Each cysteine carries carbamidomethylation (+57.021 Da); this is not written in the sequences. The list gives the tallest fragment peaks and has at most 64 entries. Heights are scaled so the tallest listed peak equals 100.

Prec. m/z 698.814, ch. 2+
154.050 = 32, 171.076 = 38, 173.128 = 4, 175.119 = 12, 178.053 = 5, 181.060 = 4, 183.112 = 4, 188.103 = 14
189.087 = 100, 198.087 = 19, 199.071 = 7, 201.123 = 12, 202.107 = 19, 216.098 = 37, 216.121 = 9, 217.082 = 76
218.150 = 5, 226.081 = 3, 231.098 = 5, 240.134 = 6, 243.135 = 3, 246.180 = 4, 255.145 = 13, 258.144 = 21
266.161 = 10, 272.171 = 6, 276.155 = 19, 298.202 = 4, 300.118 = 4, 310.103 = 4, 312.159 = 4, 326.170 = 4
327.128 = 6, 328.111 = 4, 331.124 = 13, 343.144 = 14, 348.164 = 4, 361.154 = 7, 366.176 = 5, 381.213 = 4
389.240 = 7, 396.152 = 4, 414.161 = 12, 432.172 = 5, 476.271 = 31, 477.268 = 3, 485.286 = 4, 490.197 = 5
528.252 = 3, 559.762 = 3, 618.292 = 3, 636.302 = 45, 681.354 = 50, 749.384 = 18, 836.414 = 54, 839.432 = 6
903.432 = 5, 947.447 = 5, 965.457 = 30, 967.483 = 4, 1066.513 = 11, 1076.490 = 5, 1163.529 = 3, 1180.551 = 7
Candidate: SENTESICSLEK
Assignment confidence: good, 90%
Modified residues: only the fixed ones
Chemical formula: C55H93N15O25S
Monoisotopic mass: 1395.6188 Da
Share of listed intensity explained: 67%
Cleavages seen: 9 of 11
Protein: UPF3 regulator of nonsense transcripts homolog B (yeast) (Upf3b, Q3ULL6)
Protein's organism: Mus musculus
Residues whose order the peaks leave open: S1-E2, E11-K12
Peaks accounted for: 173.128 [SI-CO internal]; 183.112 [SI-H2O internal]; 188.103 [NT-CO internal]; 189.087 [a2]; 198.087 [NT-H2O internal]; 199.071 [b2-H2O]; 201.123 [SI internal]; 216.098 [NT internal]; 217.082 [b2]; 231.098 [TE internal]; 243.135 [LE internal]; 258.144 [y2-H2O]; 276.155 [y2]; 331.124 [b3]; 343.144 [SIC-H2O internal]; 361.154 [SIC internal]; 389.240 [y3]; 414.161 [b4-H2O]; 432.172 [b4]; 476.271 [y4]; 490.197 [ESIC internal]; 618.292 [y5-H2O]; 636.302 [y5]; 749.384 [y6]; 836.414 [y7]; 947.447 [y8-H2O]; 965.457 [y8]; 1066.513 [y9]; 1163.529 [y10-NH3]; 1180.551 [y10]

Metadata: Source organism: Mus musculus. For digestion, trypsin was used. The spectra come from Q Exactive, and fragmentation was by HCD.